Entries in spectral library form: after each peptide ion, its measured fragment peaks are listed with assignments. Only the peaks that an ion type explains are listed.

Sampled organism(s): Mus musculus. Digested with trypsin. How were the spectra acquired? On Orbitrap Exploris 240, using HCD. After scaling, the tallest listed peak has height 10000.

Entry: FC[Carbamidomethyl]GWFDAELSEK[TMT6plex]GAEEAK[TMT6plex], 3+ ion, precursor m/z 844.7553
[
120.08=5747 F immonium
133.04=1217 C(cam) immonium
159.09=1633 W immonium
230.17=10000 whole tag
280.11=726 a2
308.11=2109 b2
365.13=2035 b3
376.28=5802 y1
404.14=1041 internal-C[Carbamidomethyl]GW
430.29=1495 y2-NH3
447.31=1599 y2
576.36=966 y3
595.86=1370 y7++
703.90=2282 y9++
760.44=1944 y10++
824.96=1128 y11++
833.46=1741 y6
860.48=3088 y12++
917.99=3050 y13++
991.53=2924 y14++
1113.08=979 y16++
]
P(correct): 0.99